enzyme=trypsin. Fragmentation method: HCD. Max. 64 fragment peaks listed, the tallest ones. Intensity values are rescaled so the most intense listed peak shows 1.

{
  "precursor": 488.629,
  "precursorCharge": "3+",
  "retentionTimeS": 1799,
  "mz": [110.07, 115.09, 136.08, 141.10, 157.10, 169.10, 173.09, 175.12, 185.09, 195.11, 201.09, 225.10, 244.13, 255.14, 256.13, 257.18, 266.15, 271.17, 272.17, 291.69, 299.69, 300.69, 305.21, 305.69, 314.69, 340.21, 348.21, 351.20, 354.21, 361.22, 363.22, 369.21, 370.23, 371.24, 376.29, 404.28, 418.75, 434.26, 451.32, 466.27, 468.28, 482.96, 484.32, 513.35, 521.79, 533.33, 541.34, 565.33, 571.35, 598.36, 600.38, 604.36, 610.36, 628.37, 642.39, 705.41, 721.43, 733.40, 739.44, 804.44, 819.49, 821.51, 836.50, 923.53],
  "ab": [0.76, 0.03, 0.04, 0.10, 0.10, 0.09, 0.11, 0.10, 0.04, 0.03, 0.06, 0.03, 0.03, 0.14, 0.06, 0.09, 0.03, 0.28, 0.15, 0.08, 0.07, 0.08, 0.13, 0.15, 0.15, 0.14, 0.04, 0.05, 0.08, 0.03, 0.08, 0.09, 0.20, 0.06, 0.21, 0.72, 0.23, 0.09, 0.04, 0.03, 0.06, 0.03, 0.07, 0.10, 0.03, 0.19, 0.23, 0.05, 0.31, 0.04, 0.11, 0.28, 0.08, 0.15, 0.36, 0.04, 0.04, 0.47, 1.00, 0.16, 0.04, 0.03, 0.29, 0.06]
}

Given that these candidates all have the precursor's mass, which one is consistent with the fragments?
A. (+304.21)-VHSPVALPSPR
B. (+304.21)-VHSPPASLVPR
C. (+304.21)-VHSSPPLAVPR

The answer is B, (+304.21)-VHSPPASLVPR.

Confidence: secure, 99%
Ions assigned: imm H 110.07, int(PA-CO) 141.10, int(SP-CO) 157.10, int(PA) 169.10, y1 175.12, int(SP) 185.09, int(PP) 195.11, int(HS) 225.10, y2-NH3 255.14, int(PAS) 256.13, int(PPA) 266.15, b2++ 271.17, y2 272.17, whole tag 305.21, b3-H2O++ 305.69, b3++ 314.69, y3-NH3 354.21, y7-H2O++ 361.22, b4++ 363.22, int(PASL) 369.21, y7++ 370.23, y3 371.24, a1 376.29, b1 404.28, y8++ 418.75, int(PPASL) 466.27, int(PASLV) 468.28, y4 484.32, a2 513.35, y10-H2O++ 521.79, b2 541.34, int(PPASLV) 565.33, y5 571.35, a3 600.38, b3-H2O 610.36, b3 628.37, y6 642.39, y7-H2O 721.43, y7 739.44, y8 836.50, y9 923.53